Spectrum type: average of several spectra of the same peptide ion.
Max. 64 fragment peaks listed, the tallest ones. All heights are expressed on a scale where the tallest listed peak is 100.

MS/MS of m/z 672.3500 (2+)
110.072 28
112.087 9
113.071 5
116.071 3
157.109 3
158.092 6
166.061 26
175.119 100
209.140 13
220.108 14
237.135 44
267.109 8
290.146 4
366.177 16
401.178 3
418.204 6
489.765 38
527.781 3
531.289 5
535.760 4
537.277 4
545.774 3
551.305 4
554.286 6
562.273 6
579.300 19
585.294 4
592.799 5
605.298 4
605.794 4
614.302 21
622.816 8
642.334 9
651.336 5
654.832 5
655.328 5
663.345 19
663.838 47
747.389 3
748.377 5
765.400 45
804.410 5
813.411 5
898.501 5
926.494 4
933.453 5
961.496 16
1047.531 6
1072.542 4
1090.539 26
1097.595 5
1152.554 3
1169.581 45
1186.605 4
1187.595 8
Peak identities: 175.119 -> y1 +R, 290.146 -> y2 +D, 418.204 -> y3 +Q, 531.289 -> y4 +I, 765.400 -> y6 +PH, 489.765 -> y8++ +GR, 554.286 -> y9++ +E, 622.816 -> y10++ +H, 237.135 -> b2 +VH, 366.177 -> b3 +E, 579.300 -> b5 +GR, 813.411 -> b7 +PH, 926.494 -> b8 +I, 527.781 -> b9++ +Q, 1169.581 -> b10 +D, 585.294 -> b10++, 157.109 -> y1-H2O, 158.092 -> y1-NH3, 401.178 -> y3-NH3, 747.389 -> y6-H2O, 748.377 -> y6-NH3, 961.496 -> y8-NH3, 1090.539 -> y9-NH3, 545.774 -> y9-NH3++, 614.302 -> y10-NH3++, 562.273 -> b5-NH3, 1152.554 -> b10-NH3, 209.140 -> a2, 551.305 -> a5, 898.501 -> a8, 663.345 -> precursor-H2O++, 663.838 -> precursor-NH3++, 267.109 -> internal-HE, 110.072 -> H immonium, 112.087 -> R-NH3 immonium
Top candidate: VHEGRPHIQDR
Reliability: confident
Alternatives: none
Mods: none
Share of listed intensity explained: 82%
Bond coverage: 8 of 10
Protein's organism: Escherichia coli

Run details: The sample was prepared from Escherichia coli. The technique used to fragment the peptides was HCD.